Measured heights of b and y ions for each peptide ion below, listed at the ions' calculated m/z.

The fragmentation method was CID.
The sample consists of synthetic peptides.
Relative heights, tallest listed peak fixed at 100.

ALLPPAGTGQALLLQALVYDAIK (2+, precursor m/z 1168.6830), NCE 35
moz: 609.324 int: 2 annotation: y5+;
moz: 680.416 int: 3 annotation: y12++;
moz: 708.393 int: 1 annotation: y6+;
moz: 715.935 int: 1 annotation: y13++;
moz: 779.964 int: 12 annotation: y14++;
moz: 892.514 int: 2 annotation: y8+;
moz: 906.504 int: 1 annotation: b10+;
moz: 971.554 int: 1 annotation: y19++;
moz: 1020.572 int: 100 annotation: y9+;
moz: 1076.622 int: 7 annotation: y21++;
moz: 1090.625 int: 1 annotation: b12+;
moz: 1133.656 int: 3 annotation: y10+;
moz: 1203.710 int: 1 annotation: b13+;
moz: 1246.741 int: 2 annotation: y11+;
moz: 1316.794 int: 2 annotation: b14+;
moz: 1359.825 int: 2 annotation: y12+;
moz: 1430.862 int: 2 annotation: y13+;
moz: 1615.942 int: 1 annotation: y15+;
moz: 1728.042 int: 1 annotation: b18+;
moz: 1774.011 int: 1 annotation: y17+;
moz: 1942.101 int: 1 annotation: y19+

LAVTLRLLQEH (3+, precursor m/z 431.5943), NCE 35
moz: 185.128 int: 13 annotation: b2+;
moz: 284.197 int: 2 annotation: b3+;
moz: 454.769 int: 6 annotation: y7++;
moz: 505.293 int: 22 annotation: y8++;
moz: 554.827 int: 100 annotation: y9++;
moz: 590.346 int: 39 annotation: y10++

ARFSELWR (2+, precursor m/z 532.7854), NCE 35
moz: 175.119 int: 30 annotation: y1+;
moz: 228.146 int: 12 annotation: b2+;
moz: 345.682 int: 1 annotation: y5++;
moz: 352.690 int: 2 annotation: b6++;
moz: 361.198 int: 15 annotation: y2+;
moz: 375.214 int: 6 annotation: b3+;
moz: 419.216 int: 8 annotation: y6++;
moz: 445.730 int: 5 annotation: b7++;
moz: 462.246 int: 9 annotation: b4+;
moz: 474.282 int: 87 annotation: y3+;
moz: 497.267 int: 12 annotation: y7++;
moz: 591.289 int: 86 annotation: b5+;
moz: 603.325 int: 13 annotation: y4+;
moz: 690.357 int: 43 annotation: y5+;
moz: 704.373 int: 78 annotation: b6+;
moz: 837.425 int: 100 annotation: y6+;
moz: 890.452 int: 70 annotation: b7+

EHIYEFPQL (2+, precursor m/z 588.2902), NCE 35
moz: 260.160 int: 3 annotation: y2+;
moz: 267.109 int: 1 annotation: b2+;
moz: 357.213 int: 72 annotation: y3+;
moz: 380.193 int: 4 annotation: b3+;
moz: 458.714 int: 6 annotation: b7++;
moz: 504.282 int: 28 annotation: y4+;
moz: 522.743 int: 83 annotation: b8++;
moz: 523.769 int: 2 annotation: y8++;
moz: 543.256 int: 4 annotation: b4+;
moz: 633.324 int: 2 annotation: y5+;
moz: 672.299 int: 30 annotation: b5+;
moz: 796.388 int: 3 annotation: y6+;
moz: 819.367 int: 100 annotation: b6+;
moz: 909.472 int: 2 annotation: y7+;
moz: 916.420 int: 7 annotation: b7+;
moz: 1044.479 int: 12 annotation: b8+

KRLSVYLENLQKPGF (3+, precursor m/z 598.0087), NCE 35
moz: 223.108 int: 2 annotation: y2+;
moz: 243.163 int: 2 annotation: b4++;
moz: 285.203 int: 3 annotation: b2+;
moz: 320.160 int: 38 annotation: y3+;
moz: 345.203 int: 5 annotation: y6++;
moz: 374.229 int: 6 annotation: b6++;
moz: 398.287 int: 3 annotation: b3+;
moz: 402.224 int: 6 annotation: y7++;
moz: 430.771 int: 31 annotation: b7++;
moz: 448.255 int: 51 annotation: y4+;
moz: 466.745 int: 3 annotation: y8++;
moz: 485.319 int: 3 annotation: b4+;
moz: 495.293 int: 42 annotation: b8++;
moz: 523.287 int: 5 annotation: y9++;
moz: 552.314 int: 33 annotation: b9++;
moz: 576.314 int: 92 annotation: y5+;
moz: 584.388 int: 15 annotation: b5+;
moz: 608.856 int: 39 annotation: b10++;
moz: 654.353 int: 3 annotation: y11++;
moz: 672.885 int: 62 annotation: b11++;
moz: 689.398 int: 38 annotation: y6+;
moz: 697.869 int: 7 annotation: y12++;
moz: 736.933 int: 100 annotation: b12++;
moz: 747.451 int: 20 annotation: b6+;
moz: 754.411 int: 3 annotation: y13++;
moz: 785.459 int: 2 annotation: b13++;
moz: 803.441 int: 56 annotation: y7+;
moz: 813.970 int: 19 annotation: b14++;
moz: 832.462 int: 5 annotation: y14++;
moz: 860.535 int: 19 annotation: b7+;
moz: 932.484 int: 21 annotation: y8+;
moz: 989.578 int: 13 annotation: b8+;
moz: 1045.568 int: 3 annotation: y9+;
moz: 1103.621 int: 3 annotation: b9+;
moz: 1216.705 int: 1 annotation: b10+

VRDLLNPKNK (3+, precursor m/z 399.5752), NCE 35
moz: 128.592 int: 13 annotation: b2++;
moz: 131.081 int: 2 annotation: y2++;
moz: 147.113 int: 6 annotation: y1+;
moz: 186.106 int: 2 annotation: b3++;
moz: 195.129 int: 2 annotation: y3++;
moz: 242.648 int: 9 annotation: b4++;
moz: 243.655 int: 43 annotation: y4++;
moz: 256.177 int: 4 annotation: b2+;
moz: 261.156 int: 10 annotation: y2+;
moz: 299.190 int: 8 annotation: b5++;
moz: 300.677 int: 17 annotation: y5++;
moz: 356.211 int: 12 annotation: b6++;
moz: 357.219 int: 6 annotation: y6++;
moz: 371.204 int: 35 annotation: b3+;
moz: 389.251 int: 15 annotation: y3+;
moz: 413.761 int: 14 annotation: y7++;
moz: 468.785 int: 19 annotation: b8++;
moz: 471.274 int: 10 annotation: y8++;
moz: 484.288 int: 98 annotation: b4+;
moz: 486.303 int: 100 annotation: y4+;
moz: 525.806 int: 18 annotation: b9++;
moz: 549.325 int: 5 annotation: y9++;
moz: 597.372 int: 76 annotation: b5+;
moz: 600.346 int: 24 annotation: y5+;
moz: 711.415 int: 31 annotation: b6+;
moz: 713.430 int: 2 annotation: y6+

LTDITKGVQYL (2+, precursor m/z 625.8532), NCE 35
moz: 215.139 int: 8 annotation: b2+;
moz: 295.165 int: 55 annotation: y2+;
moz: 330.166 int: 18 annotation: b3+;
moz: 404.732 int: 15 annotation: y7++;
moz: 423.224 int: 23 annotation: y3+;
moz: 443.250 int: 16 annotation: b4+;
moz: 478.774 int: 10 annotation: b9++;
moz: 518.787 int: 5 annotation: y9++;
moz: 522.292 int: 2 annotation: y4+;
moz: 544.298 int: 13 annotation: b5+;
moz: 560.306 int: 100 annotation: b10++;
moz: 569.311 int: 10 annotation: y10++;
moz: 579.314 int: 10 annotation: y5+;
moz: 672.393 int: 15 annotation: b6+;
moz: 707.409 int: 16 annotation: y6+;
moz: 729.414 int: 5 annotation: b7+;
moz: 808.456 int: 48 annotation: y7+;
moz: 828.483 int: 53 annotation: b8+;
moz: 921.540 int: 11 annotation: y8+;
moz: 956.541 int: 97 annotation: b9+;
moz: 1036.567 int: 40 annotation: y9+;
moz: 1119.604 int: 6 annotation: b10+;
moz: 1137.615 int: 3 annotation: y10+

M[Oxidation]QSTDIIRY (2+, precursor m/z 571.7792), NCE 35
moz: 182.081 int: 8 annotation: y1+;
moz: 276.101 int: 41 annotation: b2+;
moz: 338.182 int: 58 annotation: y2+;
moz: 363.133 int: 14 annotation: b3+;
moz: 390.716 int: 11 annotation: y6++;
moz: 451.266 int: 46 annotation: y3+;
moz: 464.181 int: 6 annotation: b4+;
moz: 481.242 int: 80 annotation: b8++;
moz: 498.261 int: 3 annotation: y8++;
moz: 564.350 int: 28 annotation: y4+;
moz: 579.208 int: 6 annotation: b5+;
moz: 679.377 int: 22 annotation: y5+;
moz: 692.292 int: 9 annotation: b6+;
moz: 780.425 int: 40 annotation: y6+;
moz: 805.376 int: 13 annotation: b7+;
moz: 867.457 int: 100 annotation: y7+;
moz: 961.477 int: 9 annotation: b8+;
moz: 995.516 int: 4 annotation: y8+